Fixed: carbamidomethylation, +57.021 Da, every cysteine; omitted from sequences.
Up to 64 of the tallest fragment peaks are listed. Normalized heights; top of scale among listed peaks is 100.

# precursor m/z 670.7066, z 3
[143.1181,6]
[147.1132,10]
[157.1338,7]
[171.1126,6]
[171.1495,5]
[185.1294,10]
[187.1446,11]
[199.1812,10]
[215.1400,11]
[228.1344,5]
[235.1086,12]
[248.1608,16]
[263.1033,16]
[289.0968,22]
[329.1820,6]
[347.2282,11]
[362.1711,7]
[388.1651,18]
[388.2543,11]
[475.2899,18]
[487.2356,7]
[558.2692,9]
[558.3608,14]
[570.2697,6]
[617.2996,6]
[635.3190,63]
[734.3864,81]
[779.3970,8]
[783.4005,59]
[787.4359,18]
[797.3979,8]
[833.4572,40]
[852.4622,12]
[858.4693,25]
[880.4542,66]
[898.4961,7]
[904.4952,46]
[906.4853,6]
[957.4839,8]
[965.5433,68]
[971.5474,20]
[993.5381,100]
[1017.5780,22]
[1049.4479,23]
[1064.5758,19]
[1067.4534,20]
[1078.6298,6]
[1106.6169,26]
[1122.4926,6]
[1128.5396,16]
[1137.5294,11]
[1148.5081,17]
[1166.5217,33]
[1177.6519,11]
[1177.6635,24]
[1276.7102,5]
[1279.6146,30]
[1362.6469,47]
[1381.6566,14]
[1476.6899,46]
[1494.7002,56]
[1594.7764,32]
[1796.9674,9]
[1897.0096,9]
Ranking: {"LTAERPDPILAVVCGAVTK": "high"}
PTMs: only the fixed ones
Molecular formula: C88H152N24O27S
Theoretical neutral mass: 2009.0979 Da
Mass error: +0.0 ppm
Share of listed intensity explained: 56%
Bond coverage: 13 of 18
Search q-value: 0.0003
Taxon: Sordaria macrospora
Observed mass: 2009.098 Da
Residues whose order the peaks leave open: A3-D7, G15-A16
Ion assignments:
[143.1181,6] internal AV-CO
[147.1132,10] y1
[157.1338,7] internal LA-CO
[171.1126,6] internal AV
[171.1495,5] none
[185.1294,10] internal LA
[187.1446,11] a2
[199.1812,10] none
[215.1400,11] b2
[228.1344,5] internal GAV
[235.1086,12] none
[248.1608,16] y2
[263.1033,16] none
[289.0968,22] internal CGA
[329.1820,6] internal GAVT
[347.2282,11] y3
[362.1711,7] none
[388.1651,18] internal VCGA
[388.2543,11] none
[475.2899,18] y5
[487.2356,7] none
[558.2692,9] none
[558.3608,14] none
[570.2697,6] none
[617.2996,6] none
[635.3190,63] y6
[734.3864,81] y7
[779.3970,8] none
[783.4005,59] b7
[787.4359,18] none
[797.3979,8] none
[833.4572,40] y8
[852.4622,12] a8
[858.4693,25] none
[880.4542,66] b8
[898.4961,7] y17++
[904.4952,46] y9
[906.4853,6] none
[957.4839,8] none
[965.5433,68] a9
[971.5474,20] none
[993.5381,100] b9
[1017.5780,22] y10
[1049.4479,23] none
[1064.5758,19] none
[1067.4534,20] none
[1078.6298,6] a10
[1106.6169,26] b10
[1122.4926,6] none
[1128.5396,16] none
[1137.5294,11] none
[1148.5081,17] none
[1166.5217,33] none
[1177.6519,11] b11
[1177.6635,24] none
[1276.7102,5] none
[1279.6146,30] none
[1362.6469,47] none
[1381.6566,14] none
[1476.6899,46] none
[1494.7002,56] none
[1594.7764,32] none
[1796.9674,9] none
[1897.0096,9] y18

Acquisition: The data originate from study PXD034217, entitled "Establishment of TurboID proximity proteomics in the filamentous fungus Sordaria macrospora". The biological material was derived from Sordaria macrospora. The sample: material: mycelium; medium: Sordaria Westergaard's medium with 50 nM biotin and 40 mg/L arginine; time: 4 days growth; treatment: biotin boost 10 µM, 30 min; extract: biotin affinity purification (Strep-Tactin). Peptides were produced with trypsin as the protease. MS/MS acquired on Q Exactive HF. Peaks come from MaxQuant's processed lists, in which most multiply charged fragments are given as 1+.